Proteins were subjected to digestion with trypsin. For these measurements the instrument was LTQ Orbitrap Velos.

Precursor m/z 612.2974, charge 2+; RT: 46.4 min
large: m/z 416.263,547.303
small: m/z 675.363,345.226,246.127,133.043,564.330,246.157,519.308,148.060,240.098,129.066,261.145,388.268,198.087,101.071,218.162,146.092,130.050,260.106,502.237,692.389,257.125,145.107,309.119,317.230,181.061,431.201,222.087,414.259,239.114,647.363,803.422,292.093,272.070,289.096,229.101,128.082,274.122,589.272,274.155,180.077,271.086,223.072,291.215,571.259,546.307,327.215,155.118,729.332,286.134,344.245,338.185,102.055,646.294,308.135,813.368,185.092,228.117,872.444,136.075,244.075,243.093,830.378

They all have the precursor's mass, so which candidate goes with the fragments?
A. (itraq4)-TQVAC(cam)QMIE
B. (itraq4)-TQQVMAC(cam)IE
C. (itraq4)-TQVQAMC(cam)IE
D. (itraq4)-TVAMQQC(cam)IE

D fits best. For the b and y ions, the match counts are 3 for A, 4 for B, 4 for C and 8 for D.

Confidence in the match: near certain
Explained peaks: 101.07 [imm Q], 102.06 [imm E], 130.05 [y1-18], 133.04 [imm C(cam)], 148.06 [y1], 218.16 [a1], 246.13 [internal C(cam)I-28], 246.16 [b1], 257.13 [internal QQ], 260.11 [internal MQ], 261.15 [y2], 274.12 [internal C(cam)I], 289.10 [internal QC(cam)], 317.23 [a2], 327.22 [b2-18], 345.23 [b2], 388.27 [a3], 416.26 [b3], 519.31 [a4], 547.30 [b4], 647.36 [a5], 675.36 [b5], 803.42 [b6]